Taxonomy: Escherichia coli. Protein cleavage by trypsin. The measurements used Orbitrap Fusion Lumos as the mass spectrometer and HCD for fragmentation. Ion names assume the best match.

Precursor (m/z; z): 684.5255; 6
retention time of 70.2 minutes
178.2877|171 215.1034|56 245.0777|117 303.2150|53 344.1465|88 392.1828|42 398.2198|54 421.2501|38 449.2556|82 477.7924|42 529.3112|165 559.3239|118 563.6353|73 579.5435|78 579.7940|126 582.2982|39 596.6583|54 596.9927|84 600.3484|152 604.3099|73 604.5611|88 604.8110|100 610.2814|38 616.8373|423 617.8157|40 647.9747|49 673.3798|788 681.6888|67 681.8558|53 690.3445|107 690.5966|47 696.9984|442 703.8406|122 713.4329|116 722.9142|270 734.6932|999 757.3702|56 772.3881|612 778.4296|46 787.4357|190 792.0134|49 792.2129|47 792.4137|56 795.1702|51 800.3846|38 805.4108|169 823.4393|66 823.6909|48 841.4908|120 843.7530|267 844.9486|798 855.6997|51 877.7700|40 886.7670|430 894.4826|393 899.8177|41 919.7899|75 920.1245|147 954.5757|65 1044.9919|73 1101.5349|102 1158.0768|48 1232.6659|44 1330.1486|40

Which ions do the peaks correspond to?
{"y2 +KR": 303.22, "y4 +PE": 529.31, "y5 +A": 600.35, "y6 +L": 713.43, "y7 +Q": 841.49, "y7++": 421.25, "y8 +L": 954.58, "y8++": 477.79, "y9++ +Y": 559.32, "y10 +D": 1232.67, "y10++": 616.84, "y11++ +L": 673.38, "y11+++": 449.26, "y12++ +V": 722.91, "y13++ +E": 787.44, "y14++ +D": 844.95, "y14+++": 563.64, "y15++ +V": 894.48, "y15+++": 596.66, "b3 +FLH": 398.22, "b10++": 582.30, "b11++ +A": 617.82, "b13++ +GD": 703.84, "b19++": 1044.99, "b19+++": 697.00, "b20++ +L": 1101.53, "b20+++": 734.69, "b21++ +L": 1158.08, "b21+++": 772.39, "b22+++ +V": 805.41, "b23+++ +D": 843.75, "b24+++ +E": 886.77, "b25+++ +V": 919.79, "y13-H2O++": 778.43, "p-NH3^6": 681.69, "VD internal": 215.10, "DE internal": 245.08, "VDE internal": 344.15, "LDY internal": 392.18, "y15+++ isotope": 596.99, "p-NH3^6 isotope": 681.86, "b25+++ isotope": 920.12}

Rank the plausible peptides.
  FLHEASEIVHAGDPDREGQLLVDEVLDYLQLAPEKR 99%

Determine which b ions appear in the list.
b3, b10, b11, b13, b19, b20, b21, b22, b23, b24 and b25.

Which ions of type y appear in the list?
y2, y4, y5, y6, y7, y8, y9, y10, y11, y12, y13, y14 and y15.